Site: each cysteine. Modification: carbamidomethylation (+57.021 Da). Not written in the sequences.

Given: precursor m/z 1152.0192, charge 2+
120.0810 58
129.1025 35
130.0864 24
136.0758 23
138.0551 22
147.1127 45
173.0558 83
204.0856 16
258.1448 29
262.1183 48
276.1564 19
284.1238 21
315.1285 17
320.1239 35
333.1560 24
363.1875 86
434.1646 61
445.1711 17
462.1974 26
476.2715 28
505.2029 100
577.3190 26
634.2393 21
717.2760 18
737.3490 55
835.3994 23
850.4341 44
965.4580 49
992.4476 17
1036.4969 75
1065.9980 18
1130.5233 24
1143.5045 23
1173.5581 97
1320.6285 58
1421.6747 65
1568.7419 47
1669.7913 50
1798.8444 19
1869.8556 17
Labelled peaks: {"Imm-F": 120.0810, "y1-H2O": 129.1025, "y1-NH3": 130.0864, "y1": 147.1127, "b1": 173.0558, "y2-H2O": 258.1448, "int(FN)": 262.1183, "y2": 276.1564, "int(NAE)": 315.1285, "b2": 320.1239, "int(FNA)": 333.1560, "y3": 363.1875, "b3": 434.1646, "int(FNAE)": 462.1974, "y4": 476.2715, "b4": 505.2029, "y5": 577.3190, "y6": 737.3490, "y14 2+": 835.3994, "y7": 850.4341, "y8": 965.4580, "y9": 1036.4969, "y18 2+": 1065.9980, "prec-NH3 2+": 1143.5045, "y10": 1173.5581, "y11": 1320.6285, "y12": 1421.6747, "y13": 1568.7419, "y14": 1669.7913, "y15": 1798.8444, "y16": 1869.8556}
Peptide matches:
1) [Carbamyl]-EFNAETFTFHADICTLSEK (high)
Molecular formula: C101H147N25O35S | Monoisotopic mass: 2302.0212 Da | Share of listed intensity explained: 88% | Backbone bonds with an ion: 18 of 18 | Protein match: Albumin (ALB, P02768) | Location: 525-543 | Taxon: Homo sapiens | Neutral mass: 2302.024 Da | Stretches of unproven order: none

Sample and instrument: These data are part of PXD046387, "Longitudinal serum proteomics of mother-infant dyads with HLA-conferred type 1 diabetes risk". In terms of species, the sample is from Homo sapiens. Serum diluted in 8 M urea, reduced (DTT), alkylated (IAA), trypsin digested, SepPak desalted; 500 ng on EASY-nLC 1200 with 40 cm C18 column, Q Exactive HF, data-dependent top-15 HCD. Conditions of this sample: material: cord blood serum; clinical group: HLA-conferred type 1 diabetes risk; time: birth. The digest was prepared with trypsin. Spectra were recorded on Q Exactive HF using HCD fragmentation.